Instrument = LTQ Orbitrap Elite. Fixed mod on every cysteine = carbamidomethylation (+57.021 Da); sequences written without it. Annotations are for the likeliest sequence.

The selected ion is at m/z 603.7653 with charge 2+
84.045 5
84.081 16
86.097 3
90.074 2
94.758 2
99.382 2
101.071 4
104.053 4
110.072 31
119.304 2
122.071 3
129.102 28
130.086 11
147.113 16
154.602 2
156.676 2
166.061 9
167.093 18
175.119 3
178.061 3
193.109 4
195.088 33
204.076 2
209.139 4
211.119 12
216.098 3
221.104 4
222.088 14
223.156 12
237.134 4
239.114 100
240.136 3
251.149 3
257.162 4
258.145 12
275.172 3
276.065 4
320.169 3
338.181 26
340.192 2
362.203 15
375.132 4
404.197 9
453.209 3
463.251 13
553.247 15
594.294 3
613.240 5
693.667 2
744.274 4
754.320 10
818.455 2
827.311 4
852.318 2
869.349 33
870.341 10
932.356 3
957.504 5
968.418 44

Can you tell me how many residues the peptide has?
10 residues long.

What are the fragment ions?
147.113 (y1 +K), 275.172 (y2 +Q), 362.203 (y3 +S), 463.251 (y4 +T), 594.294 (y5 +M), 754.320 (y6 +C), 869.349 (y7 +D), 968.418 (y8 +V), 553.247 (y9^2 +H), 239.114 (b2 +TH), 338.181 (b3 +V), 453.209 (b4 +D), 613.240 (b5 +C), 744.274 (b6 +M), 932.356 (b8 +TS), 129.102 (y1-H2O), 130.086 (y1-NH3), 257.162 (y2-H2O), 258.145 (y2-NH3), 852.318 (y7-NH3), 221.104 (b2-H2O), 320.169 (b3-H2O), 827.311 (b7-H2O), 211.119 (a2), 209.139 (internal HV-CO), 216.098 (internal SQ), 237.134 (internal HV), 276.065 (internal DC), 375.132 (internal VDC), 84.045 (imm Q-NH3), 84.081 (imm K-NH3), 101.071 (imm Q), 104.053 (imm M), 110.072 (imm H), 870.341 (y7 13C)

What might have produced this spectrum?
#1 THVDCMTSQK 0.99

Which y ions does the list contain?
y1, y2, y3, y4, y5, y6, y7, y8 and y9.

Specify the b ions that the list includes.
b2, b3, b4, b5, b6 and b8.

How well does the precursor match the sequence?
Against the calculated m/z of 603.7657, the error is -0.7 ppm.

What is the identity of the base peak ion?
m/z 239.114 is b2: the first 2 residues (TH), charge 1+.